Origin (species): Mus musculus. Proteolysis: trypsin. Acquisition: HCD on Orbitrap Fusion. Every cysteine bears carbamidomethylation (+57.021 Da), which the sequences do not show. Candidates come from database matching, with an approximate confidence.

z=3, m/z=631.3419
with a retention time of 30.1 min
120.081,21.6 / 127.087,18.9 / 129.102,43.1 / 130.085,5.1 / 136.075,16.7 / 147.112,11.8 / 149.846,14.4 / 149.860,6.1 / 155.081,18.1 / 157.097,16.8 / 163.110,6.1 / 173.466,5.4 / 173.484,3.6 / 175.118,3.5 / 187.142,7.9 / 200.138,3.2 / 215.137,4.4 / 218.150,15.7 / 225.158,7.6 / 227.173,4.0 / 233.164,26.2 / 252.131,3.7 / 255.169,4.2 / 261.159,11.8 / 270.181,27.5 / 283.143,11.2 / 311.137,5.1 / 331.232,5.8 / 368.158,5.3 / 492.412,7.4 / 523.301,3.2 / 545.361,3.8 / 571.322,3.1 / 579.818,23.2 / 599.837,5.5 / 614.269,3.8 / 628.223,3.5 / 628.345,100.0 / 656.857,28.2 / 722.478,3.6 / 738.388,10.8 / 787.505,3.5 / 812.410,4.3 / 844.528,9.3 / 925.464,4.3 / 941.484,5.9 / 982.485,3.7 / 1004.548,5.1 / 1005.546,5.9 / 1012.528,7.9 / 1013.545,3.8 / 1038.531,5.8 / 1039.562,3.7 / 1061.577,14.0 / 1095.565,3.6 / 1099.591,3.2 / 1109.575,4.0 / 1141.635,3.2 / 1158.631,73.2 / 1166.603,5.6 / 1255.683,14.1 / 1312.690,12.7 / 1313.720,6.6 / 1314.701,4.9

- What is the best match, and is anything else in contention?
    GVLFYGPPGCGK(gg)TLLAK (0.99)

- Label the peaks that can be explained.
  120.08: Imm-F
127.09: int GP-CO
129.10: a2
130.09: y1-NH3
136.08: Imm-Y
147.11: y1
155.08: int GP
157.10: b2
187.14: int TL-CO
200.14: y2-H2O
215.14: int TL
218.15: y2
227.17: int LL
233.16: int LF-CO
261.16: int LF
270.18: b3
283.14: int FY-CO
311.14: int FY
331.23: y3
368.16: int FYG
545.36: y5
579.82: y10^2
614.27: int PGCGK(gg)
628.35: y11^2
656.86: y12^2
738.39: y13^2
787.51: y6
844.53: y7
1004.55: y8
1005.55: y8 M+1
1061.58: y9
1158.63: y10
1255.68: y11
1312.69: y12